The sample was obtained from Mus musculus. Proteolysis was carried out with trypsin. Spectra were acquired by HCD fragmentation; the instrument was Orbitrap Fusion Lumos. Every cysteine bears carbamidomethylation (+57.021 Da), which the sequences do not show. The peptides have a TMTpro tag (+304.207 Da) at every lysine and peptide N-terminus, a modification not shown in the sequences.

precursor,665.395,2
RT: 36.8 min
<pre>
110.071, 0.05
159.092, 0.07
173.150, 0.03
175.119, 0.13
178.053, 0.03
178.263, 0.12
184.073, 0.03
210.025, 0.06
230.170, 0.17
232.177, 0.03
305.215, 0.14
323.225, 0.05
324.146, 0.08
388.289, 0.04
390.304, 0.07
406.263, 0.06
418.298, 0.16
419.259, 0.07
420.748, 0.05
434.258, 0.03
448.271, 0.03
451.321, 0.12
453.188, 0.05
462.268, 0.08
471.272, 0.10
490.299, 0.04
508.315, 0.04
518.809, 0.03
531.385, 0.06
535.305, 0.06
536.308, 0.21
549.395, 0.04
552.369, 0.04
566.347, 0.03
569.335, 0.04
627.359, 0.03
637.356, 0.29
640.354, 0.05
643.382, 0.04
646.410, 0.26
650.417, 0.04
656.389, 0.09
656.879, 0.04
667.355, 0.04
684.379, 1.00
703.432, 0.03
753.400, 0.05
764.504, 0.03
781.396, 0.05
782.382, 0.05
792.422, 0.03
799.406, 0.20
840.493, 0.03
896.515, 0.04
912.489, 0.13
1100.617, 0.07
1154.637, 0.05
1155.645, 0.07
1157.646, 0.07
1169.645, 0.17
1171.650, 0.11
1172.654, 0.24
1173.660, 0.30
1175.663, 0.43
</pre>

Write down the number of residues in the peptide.
Residues: 9.

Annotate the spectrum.
110.071  H immonium
175.119  y1
305.215  intact tag
390.304  a1
418.298  b1
420.748  b5++
462.268  b6-H2O++
471.272  b6++
490.299  y4
518.809  b7-H2O++
531.385  b2
569.335  b8-H2O++
627.359  y5
646.410  b3
656.389  parent-H2O++
656.879  parent-NH3++
667.355  y6-NH3
684.379  y6
703.432  b4
781.396  y7-H2O
782.382  y7-NH3
799.406  y7
840.493  b5
912.489  y8

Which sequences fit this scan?
ILN[Deamidated]GHTLTR - confident

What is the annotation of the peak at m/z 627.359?
That peak, m/z 627.359, is y5: the last 5 residues (HTLTR), charge 1+.

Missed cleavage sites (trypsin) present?
None.

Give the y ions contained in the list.
y1, y4, y5, y6, y7 and y8.

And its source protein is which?
Mitochondrial proton/calcium exchanger protein (Letm1, Q9Z2I0), residues 184 to 192.